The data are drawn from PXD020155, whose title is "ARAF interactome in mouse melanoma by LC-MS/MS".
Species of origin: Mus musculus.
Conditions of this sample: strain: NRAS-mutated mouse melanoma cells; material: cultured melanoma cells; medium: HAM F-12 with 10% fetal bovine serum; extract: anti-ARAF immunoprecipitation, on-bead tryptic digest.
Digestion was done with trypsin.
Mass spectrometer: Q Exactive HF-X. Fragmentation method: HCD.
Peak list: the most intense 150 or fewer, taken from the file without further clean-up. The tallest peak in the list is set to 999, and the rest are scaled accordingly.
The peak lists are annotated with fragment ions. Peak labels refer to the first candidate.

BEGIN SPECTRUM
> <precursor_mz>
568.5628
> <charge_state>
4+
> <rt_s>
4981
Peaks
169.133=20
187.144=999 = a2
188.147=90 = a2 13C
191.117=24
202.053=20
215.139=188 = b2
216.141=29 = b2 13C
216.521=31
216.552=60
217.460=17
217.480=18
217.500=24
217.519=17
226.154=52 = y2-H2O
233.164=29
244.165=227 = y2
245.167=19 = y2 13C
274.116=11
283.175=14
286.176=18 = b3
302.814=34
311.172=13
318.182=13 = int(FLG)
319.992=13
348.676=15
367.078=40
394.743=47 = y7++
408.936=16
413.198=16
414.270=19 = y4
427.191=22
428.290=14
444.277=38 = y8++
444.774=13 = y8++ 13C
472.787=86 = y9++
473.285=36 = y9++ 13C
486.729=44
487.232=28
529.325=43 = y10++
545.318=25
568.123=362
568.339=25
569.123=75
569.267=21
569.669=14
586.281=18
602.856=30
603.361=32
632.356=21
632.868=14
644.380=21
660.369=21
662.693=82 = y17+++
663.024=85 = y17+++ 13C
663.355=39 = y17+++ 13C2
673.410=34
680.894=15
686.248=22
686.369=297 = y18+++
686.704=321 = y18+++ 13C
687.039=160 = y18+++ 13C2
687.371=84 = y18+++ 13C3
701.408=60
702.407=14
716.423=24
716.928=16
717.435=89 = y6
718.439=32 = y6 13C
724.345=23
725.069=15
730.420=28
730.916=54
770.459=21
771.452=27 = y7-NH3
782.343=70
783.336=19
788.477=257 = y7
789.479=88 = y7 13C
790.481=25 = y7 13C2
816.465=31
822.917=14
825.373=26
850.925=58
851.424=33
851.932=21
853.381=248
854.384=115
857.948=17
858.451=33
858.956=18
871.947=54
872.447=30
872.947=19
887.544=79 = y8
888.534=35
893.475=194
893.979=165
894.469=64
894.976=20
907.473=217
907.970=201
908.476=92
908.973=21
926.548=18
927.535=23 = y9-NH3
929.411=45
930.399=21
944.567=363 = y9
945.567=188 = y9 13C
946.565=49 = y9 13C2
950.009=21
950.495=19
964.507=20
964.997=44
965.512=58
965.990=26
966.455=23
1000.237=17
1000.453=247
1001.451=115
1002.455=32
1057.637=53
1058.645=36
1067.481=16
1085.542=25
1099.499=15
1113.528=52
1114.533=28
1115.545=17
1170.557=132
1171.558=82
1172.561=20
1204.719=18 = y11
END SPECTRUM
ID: TLAFERGYEFLGVAFRGLPK (confidence 0.99)
Elemental formula: C108H163N27O27 | Calculated monoisotopic mass: 2270.2212 Da | Precursor mass error: +0.4 ppm | Intensity explained: 48% | Backbone bonds with an ion: 10 of 19 | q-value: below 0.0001 | Protein's organism: Mus musculus | Order not fixed by the main ion series: T1-L2, F4-E9, F15-R16, G17-L18, P19-K20